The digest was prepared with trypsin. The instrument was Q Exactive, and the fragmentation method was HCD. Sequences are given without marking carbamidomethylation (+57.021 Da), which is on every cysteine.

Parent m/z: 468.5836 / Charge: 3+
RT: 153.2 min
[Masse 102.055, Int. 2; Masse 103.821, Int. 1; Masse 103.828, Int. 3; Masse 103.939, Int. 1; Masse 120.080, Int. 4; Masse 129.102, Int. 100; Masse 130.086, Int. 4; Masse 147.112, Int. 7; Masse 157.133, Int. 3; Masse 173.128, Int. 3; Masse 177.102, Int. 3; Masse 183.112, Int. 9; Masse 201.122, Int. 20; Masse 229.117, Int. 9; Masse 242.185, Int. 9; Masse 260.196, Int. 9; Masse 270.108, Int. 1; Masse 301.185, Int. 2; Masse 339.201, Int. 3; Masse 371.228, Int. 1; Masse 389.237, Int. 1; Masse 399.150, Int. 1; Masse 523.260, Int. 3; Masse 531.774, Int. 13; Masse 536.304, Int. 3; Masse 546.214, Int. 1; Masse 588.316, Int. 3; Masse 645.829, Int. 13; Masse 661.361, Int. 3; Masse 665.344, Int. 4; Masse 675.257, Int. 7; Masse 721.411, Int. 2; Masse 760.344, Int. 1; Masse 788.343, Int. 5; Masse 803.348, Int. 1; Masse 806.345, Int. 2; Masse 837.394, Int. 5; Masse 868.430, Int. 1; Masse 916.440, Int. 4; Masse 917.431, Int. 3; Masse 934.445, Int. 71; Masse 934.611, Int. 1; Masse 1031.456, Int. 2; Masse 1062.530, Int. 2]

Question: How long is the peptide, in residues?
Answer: 12 residues long.

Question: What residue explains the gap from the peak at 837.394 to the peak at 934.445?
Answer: The difference is 97.051, which corresponds to proline (P), residue mass 97.053.

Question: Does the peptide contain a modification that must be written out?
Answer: No, nothing to report.

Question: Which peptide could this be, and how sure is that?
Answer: LDLKPGDEFEIK (firm, 99%)

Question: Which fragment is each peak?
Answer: y1 at 147.112, y2 at 260.196, y3 at 389.237, y4 at 536.304, y5 at 665.344, y7 at 837.394, y8 at 934.445, y9++ at 531.774, y10++ at 588.316, y11++ at 645.829, b2 at 229.117, b8 at 868.430, y1-H2O at 129.102, y1-NH3 at 130.086, y2-H2O at 242.185, y3-H2O at 371.228, y8-H2O at 916.440, y9-NH3++ at 523.260, a2 at 201.122, int PGD at 270.108, int PGDE at 399.150, int PGDEF at 546.214, int PGDEFE at 675.257, immonium E at 102.055, immonium F at 120.080